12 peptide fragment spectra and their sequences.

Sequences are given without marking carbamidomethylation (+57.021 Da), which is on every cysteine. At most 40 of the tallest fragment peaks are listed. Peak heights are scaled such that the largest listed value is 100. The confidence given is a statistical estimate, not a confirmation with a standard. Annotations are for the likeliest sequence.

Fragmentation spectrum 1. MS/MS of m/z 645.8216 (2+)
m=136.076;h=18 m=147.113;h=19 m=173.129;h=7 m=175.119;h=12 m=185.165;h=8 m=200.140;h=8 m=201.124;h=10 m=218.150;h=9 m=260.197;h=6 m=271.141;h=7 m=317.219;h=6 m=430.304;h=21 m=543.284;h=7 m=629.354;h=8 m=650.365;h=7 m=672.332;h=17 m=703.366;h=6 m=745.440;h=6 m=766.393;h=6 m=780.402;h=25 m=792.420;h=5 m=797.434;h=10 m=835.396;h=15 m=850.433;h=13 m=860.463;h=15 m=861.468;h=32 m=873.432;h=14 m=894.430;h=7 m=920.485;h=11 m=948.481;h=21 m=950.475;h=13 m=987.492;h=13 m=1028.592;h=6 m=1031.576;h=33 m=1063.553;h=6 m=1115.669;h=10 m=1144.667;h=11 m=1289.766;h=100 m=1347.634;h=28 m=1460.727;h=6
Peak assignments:
175.119: y1
650.365: y6
894.430: y8
201.124: a2
136.076: Y immonium
Assignment: DLPAEDAAAYVR
Confidence: 90%
Runners-up: -
From protein: Bifunctional ligase/repressor BirA (birA2, A0ABY3YYV6); Residues: 222-233; Stretches of unproven order: D1-A4, E5-D6, A7-V11

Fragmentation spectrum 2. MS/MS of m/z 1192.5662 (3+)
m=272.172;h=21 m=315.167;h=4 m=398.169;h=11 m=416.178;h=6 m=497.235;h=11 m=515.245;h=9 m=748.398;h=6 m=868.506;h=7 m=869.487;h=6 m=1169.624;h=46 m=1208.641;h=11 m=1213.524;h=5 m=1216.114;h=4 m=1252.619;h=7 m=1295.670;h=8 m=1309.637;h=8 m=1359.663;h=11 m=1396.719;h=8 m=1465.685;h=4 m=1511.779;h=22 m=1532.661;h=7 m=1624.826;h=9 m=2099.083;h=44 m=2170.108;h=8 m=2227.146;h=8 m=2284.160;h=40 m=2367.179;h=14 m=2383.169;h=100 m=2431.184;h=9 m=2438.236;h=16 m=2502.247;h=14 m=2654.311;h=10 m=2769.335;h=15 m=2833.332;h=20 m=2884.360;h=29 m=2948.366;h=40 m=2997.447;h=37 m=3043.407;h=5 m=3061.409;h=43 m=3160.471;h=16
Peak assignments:
272.172: y2
868.506: y7
1208.641: y11
1295.670: y12
1396.719: y13
748.398: y14^2
1624.826: y15
2099.083: y19
2170.108: y20
2227.146: y21
2284.160: y22
2431.184: y23
1216.114: y23^2
2502.247: y24
1359.663: y26^2
2833.332: y27
2948.366: y28
3061.409: y29
3160.471: y30
416.178: b4
515.245: b5
2438.236: y24-64
2654.311: y26-64
2769.335: y27-64
2884.360: y28-64
1465.685: y28-18^2
2997.447: y29-64
3043.407: y29-18
398.169: b4-18
497.235: b5-18
315.167: int. SQV
Assignment: EASQVLDDTDAM(ox)GGAPYTLEVTSPGADRPLTEPR
Confidence: 99%
Runners-up: -
From protein: Ribosome maturation factor RimP (rimP, A0ABY3YY23); Residues: 59-92; Stretches of unproven order: E1-Q4, T9-D10, P16-L19, P24-D27, R28-E32, P33-R34

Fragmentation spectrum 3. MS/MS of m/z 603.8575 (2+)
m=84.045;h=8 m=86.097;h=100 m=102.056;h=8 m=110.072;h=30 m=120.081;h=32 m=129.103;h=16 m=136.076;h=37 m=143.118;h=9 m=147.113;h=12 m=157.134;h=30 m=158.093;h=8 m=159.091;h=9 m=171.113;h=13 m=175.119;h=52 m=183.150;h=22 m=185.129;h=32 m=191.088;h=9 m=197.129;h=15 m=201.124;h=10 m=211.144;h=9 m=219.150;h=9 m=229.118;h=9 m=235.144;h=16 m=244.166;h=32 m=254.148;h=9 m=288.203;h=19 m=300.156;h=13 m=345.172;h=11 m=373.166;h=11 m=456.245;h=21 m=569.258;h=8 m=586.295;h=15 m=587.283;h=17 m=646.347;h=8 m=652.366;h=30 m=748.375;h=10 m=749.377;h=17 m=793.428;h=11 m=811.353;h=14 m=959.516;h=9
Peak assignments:
147.113: y1
244.166: y2
456.245: y4
652.366: y6
185.129: b2
129.103: y1-18
157.134: a2
86.097: L/I immonium
Assignment: ALLSAVPVPDPK
Confidence: 90%
Runners-up: -
From protein: Glutathione import ATP-binding protein GsiA (gsiA4, A0ABY3YXS7); Residues: 270-281; Stretches of unproven order: A1-L2, L3-V6, P7-V8, P9-D10

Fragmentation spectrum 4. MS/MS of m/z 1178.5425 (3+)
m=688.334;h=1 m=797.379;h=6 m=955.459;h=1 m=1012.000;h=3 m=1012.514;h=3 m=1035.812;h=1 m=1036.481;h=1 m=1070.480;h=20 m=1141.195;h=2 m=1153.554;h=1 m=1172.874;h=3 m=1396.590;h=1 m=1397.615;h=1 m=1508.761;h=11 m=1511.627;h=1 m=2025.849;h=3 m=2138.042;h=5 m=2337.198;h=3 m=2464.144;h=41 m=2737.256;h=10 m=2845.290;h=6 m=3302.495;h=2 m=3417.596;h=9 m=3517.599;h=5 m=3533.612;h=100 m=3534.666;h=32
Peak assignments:
688.334: y7
1153.554: y11
1508.761: y15
1012.000: y21^2
2138.042: y22
2464.144: y25
2737.256: y28
797.379: b7
955.459: b9
1070.480: b10
1396.590: b13
1511.627: b14
2025.849: b20
3302.495: b32
1172.874: p-17^3
3533.612: p
Assignment: DLAERPDGTDPNDDLTGGADAAGRPRPDQQAEAAA
Confidence: 90%
Runners-up: -
From protein: NADH-quinone oxidoreductase subunit K (nuoK, A0ABY3Z8R9); Residues: 98-132; Stretches of unproven order: D1-D7, G8-T9, P11-D13, L15-D20, A21-R24, P25-D28, Q29-E32

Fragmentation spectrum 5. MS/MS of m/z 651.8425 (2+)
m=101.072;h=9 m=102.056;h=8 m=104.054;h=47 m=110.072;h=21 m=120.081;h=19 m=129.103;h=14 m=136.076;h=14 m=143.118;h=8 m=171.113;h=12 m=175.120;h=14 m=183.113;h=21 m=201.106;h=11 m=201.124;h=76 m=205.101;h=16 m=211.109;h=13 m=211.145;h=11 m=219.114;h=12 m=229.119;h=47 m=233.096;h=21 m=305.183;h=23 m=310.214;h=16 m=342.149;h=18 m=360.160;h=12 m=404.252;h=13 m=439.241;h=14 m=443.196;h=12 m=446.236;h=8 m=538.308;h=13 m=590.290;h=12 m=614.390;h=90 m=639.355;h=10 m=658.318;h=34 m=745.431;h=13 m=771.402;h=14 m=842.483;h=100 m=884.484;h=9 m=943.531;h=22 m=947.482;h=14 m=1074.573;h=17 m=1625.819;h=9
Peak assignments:
305.183: y3
404.252: y4
614.390: y6
745.431: y7
842.483: y8
943.531: y9
1074.573: y10
229.119: b2
360.160: b3
129.103: y1-18
211.109: b2-18
342.149: b3-18
443.196: b4-18
102.056: a1
201.124: a2
205.101: int. MT-28
211.145: int. PL
233.096: int. MT
310.214: int. PLV
439.241: int. PMPL
538.308: int. PMPLV
639.355: int. PMPLVT
104.054: M immonium
Assignment: EVMTPMPLVTGK
Confidence: 99%
Runners-up: -
From protein: Inosine-5'-monophosphate dehydrogenase (guaB2, A0ABY3Z4R1); Residues: 159-170; Stretches of unproven order: E1-V2, P7-L8, T10-K12

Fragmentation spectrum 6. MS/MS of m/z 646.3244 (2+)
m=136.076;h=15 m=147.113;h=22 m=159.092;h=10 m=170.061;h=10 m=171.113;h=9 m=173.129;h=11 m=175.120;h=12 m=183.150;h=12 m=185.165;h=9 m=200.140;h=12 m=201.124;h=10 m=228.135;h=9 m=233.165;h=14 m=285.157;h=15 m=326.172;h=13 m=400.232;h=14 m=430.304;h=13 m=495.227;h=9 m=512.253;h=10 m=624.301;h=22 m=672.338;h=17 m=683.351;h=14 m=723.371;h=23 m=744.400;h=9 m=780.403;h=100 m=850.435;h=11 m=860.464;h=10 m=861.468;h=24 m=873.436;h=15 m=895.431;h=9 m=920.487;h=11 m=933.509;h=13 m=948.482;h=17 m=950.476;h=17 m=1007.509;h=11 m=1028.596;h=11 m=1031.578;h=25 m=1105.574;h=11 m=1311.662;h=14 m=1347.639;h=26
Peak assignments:
175.120: y1
400.232: y4
683.351: y7
780.403: y8
895.431: y9
1105.574: y11
512.253: b4
326.172: int. PLD
159.092: W immonium
Assignment: WPLDPPADAPGR
Confidence: 99%
Runners-up: -
From protein: Sulfur carrier protein FdhD (fdhD, A0ABY3YVK6); Residues: 132-143; Stretches of unproven order: P2-L3, P6-D8, A9-G11

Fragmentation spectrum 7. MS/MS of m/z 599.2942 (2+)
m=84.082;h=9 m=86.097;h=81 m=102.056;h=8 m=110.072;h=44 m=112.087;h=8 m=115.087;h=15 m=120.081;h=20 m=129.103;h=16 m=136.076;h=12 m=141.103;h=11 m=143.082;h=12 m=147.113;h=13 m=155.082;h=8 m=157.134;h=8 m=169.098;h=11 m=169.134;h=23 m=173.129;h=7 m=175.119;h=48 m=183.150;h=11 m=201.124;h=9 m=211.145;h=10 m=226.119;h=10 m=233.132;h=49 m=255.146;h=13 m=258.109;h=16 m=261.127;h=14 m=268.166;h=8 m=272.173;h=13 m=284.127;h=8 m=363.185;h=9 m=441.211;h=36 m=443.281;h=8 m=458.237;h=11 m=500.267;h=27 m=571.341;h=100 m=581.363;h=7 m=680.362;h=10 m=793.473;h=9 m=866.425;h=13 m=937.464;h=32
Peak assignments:
147.113: y1
363.185: y3
680.362: y6
866.425: y8
937.464: y9
261.127: b2
129.103: y1-18
268.166: b3-64
233.132: a2
258.109: int. AAD
84.082: K-17 immonium
86.097: L/I immonium
102.056: E immonium
120.081: F immonium
Assignment: M(ox)IAADLGFSEK
Confidence: 99%
Runners-up: -
From protein: ABC transporter glutamine-binding protein GlnH (glnH3, A0ABY3Z228); Residues: 96-106; Stretches of unproven order: M1-I2, A4-D5, L6-F8, S9-E10

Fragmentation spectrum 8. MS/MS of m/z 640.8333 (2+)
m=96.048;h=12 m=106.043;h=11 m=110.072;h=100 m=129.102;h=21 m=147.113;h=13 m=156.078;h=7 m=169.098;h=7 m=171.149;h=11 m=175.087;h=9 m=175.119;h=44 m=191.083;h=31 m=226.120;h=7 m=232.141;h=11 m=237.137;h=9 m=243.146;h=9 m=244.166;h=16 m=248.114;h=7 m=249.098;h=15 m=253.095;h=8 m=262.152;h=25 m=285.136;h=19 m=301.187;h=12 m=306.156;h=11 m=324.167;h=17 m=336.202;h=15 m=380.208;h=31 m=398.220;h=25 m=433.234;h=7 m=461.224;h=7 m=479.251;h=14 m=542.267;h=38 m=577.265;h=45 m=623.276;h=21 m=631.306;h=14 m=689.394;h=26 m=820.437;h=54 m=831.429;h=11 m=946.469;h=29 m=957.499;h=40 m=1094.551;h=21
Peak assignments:
175.119: y1
689.394: y7
820.437: y8
957.499: y9
479.251: y9^2
1094.551: y10
324.167: b3
461.224: b4
169.098: b2-18
306.156: b3-18
433.234: a4
237.137: int. VH
110.072: H immonium
Assignment: SVHHMATSLAAR
Confidence: 90%
Runners-up: -
From protein: histidine kinase (cseC4, A0ABY3Z5G7); Residues: 228-239; Stretches of unproven order: S1-V2, A6-A11

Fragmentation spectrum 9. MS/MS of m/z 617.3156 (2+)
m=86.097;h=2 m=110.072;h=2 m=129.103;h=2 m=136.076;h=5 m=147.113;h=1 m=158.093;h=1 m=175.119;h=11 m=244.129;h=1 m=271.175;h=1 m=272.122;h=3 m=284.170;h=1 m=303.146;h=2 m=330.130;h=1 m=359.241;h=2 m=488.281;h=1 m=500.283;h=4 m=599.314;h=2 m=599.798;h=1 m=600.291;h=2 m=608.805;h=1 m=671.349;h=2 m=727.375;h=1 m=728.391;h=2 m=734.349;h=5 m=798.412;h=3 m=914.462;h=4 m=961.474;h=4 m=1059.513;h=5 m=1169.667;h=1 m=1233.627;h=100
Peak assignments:
175.119: y1
500.283: y4
728.391: y6
914.462: y8
734.349: b6
1059.513: b9
158.093: y1-17
303.146: b2-17
608.805: p-17^2
1233.627: p
86.097: L/I immonium
136.076: Y immonium
Assignment: YRGEVEPIDR
Confidence: 90%
Runners-up: -
From protein: 3-mercaptopyruvate sulfurtransferase (sseA, A0ABY3YWZ4); Residues: 176-185; Stretches of unproven order: Y1-R2, G3-E4, V5-E6, P7-D9

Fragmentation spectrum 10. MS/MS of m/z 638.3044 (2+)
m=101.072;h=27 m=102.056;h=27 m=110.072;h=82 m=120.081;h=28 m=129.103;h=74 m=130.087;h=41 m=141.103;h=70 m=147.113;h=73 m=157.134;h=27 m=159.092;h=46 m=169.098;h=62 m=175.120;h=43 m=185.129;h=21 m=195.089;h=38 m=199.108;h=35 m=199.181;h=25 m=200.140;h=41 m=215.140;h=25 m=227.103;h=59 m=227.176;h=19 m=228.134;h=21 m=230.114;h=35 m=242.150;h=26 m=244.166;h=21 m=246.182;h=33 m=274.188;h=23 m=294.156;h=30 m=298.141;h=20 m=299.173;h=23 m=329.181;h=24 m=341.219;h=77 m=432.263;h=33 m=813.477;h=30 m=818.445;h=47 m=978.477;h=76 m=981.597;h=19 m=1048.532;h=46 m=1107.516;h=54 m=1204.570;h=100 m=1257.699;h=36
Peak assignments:
147.113: y1
246.182: y2
432.263: y3
818.445: y7
978.477: y8
1107.516: y9
1204.570: y10
169.098: b2
298.141: b3
129.103: y1-18
130.087: y1-17
329.181: y5-17^2
141.103: a2
199.108: int. PE-28
227.103: int. PE
102.056: E immonium
159.092: W immonium
Assignment: APECGSELWVK
Confidence: 99%
Runners-up: -
From protein: Threonine synthase (thrC1, A0ABY3YSP5); Residues: 97-107; Stretches of unproven order: G5-L8

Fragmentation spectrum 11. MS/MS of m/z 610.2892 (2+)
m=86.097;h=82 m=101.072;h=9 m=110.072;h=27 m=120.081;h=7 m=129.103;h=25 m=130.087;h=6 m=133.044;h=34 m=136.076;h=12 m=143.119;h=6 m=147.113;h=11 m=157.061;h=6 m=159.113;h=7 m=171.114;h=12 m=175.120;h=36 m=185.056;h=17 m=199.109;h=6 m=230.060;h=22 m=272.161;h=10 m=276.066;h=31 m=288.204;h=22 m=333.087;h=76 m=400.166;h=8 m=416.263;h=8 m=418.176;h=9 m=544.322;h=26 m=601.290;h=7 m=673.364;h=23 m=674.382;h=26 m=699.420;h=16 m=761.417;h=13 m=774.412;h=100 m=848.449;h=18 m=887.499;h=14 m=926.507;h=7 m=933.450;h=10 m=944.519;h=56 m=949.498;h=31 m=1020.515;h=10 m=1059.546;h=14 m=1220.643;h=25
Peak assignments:
175.120: y1
288.204: y2
416.263: y3
544.322: y4
673.364: y5
774.412: y6
887.499: y7
944.519: y8
1059.546: y9
276.066: b2
333.087: b3
926.507: y8-18
133.044: a1
601.290: p-18^2
143.119: int. GL-28
171.114: int. GL
272.161: int. GLT
86.097: L/I immonium
101.072: Q immonium
Assignment: CDGLTEQQLR
Confidence: 99%
Runners-up: -
From protein: DinB superfamily protein (SRIMR7_35320, A0ABY3ZBD2); Residues: 24-33; Stretches of unproven order: none

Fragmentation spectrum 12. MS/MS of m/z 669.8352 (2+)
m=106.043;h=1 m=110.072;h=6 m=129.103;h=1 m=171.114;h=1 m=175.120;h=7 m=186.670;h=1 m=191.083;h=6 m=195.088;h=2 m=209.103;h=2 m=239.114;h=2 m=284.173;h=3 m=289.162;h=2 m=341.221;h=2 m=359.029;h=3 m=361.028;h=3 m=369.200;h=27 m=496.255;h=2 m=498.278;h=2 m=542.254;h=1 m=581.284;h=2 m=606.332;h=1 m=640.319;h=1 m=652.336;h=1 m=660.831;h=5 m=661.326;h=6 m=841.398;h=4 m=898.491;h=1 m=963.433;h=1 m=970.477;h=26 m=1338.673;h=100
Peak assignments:
175.120: y1
369.200: y3
581.284: y5
841.398: y7
171.114: b2
498.278: b5
970.477: b9
289.162: b6-18^2
660.831: p-18^2
661.326: p-17^2
1338.673: p
110.072: H immonium
Assignment: IGNGRPYPDHGR
Confidence: 90%
Runners-up: -
From protein: Type II toxin-antitoxin system VapB family antitoxin (SRIMR7_18385, A0ABY3Z1D0); Residues: 6-17; Stretches of unproven order: I1-G2, N3-R5, P6-Y7, P8-D9, H10-G11

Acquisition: The sample is from Streptomyces rimosus subsp. rimosus. The peptides result from digestion with trypsin. MS/MS acquired on Q Exactive HF. The software merged each recognised isotope cluster into one peak at charge 1.